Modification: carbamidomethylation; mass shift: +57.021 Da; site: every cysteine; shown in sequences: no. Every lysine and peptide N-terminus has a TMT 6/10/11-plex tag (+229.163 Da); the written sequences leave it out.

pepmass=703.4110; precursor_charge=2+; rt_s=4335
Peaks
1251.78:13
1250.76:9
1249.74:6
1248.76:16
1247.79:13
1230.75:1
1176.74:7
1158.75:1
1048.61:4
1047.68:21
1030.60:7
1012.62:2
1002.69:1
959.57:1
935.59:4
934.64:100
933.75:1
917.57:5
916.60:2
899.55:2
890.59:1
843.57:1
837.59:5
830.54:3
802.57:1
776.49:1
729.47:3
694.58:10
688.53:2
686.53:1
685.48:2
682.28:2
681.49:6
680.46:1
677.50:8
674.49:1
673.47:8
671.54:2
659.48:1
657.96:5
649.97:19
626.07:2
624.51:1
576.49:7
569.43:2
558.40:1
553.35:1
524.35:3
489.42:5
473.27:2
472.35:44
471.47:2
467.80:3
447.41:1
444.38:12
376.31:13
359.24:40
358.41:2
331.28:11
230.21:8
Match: ELPCTSLK
Conf.: very strong
Chemical formula: C56[13C]8H110N12[15N]2O18S
Monoisotopic mass: 1404.8052 Da
Bond coverage: 7 of 7
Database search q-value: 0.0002
Protein's organism: Homo sapiens
Stretches of unproven order: none
Peak identities: a1+ 331.28, y1-H2O+ 358.41, b1+ 359.24, y1+ 376.31, a2+ 444.38, y6++ 467.80, b2+ 472.35, b2+ iso1 473.27, y2+ 489.42, y7++ 524.35, y3+ 576.49, y4+ 677.50, precursor-H2O++ 694.58, b4+ 729.47, b5+ 830.54, y5+ 837.59, y6-H2O+ 916.60, y6+ 934.64, y6+ iso1 935.59, y7+ 1047.68, y7+ iso1 1048.61

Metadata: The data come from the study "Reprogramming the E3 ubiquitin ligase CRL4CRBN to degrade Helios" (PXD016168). The biological material was derived from Homo sapiens. Proteolytic enzyme: trypsin. Data were collected with CID fragmentation on Orbitrap Fusion Lumos. Fragments were measured at unit resolution, so match them within 0.5 m/z.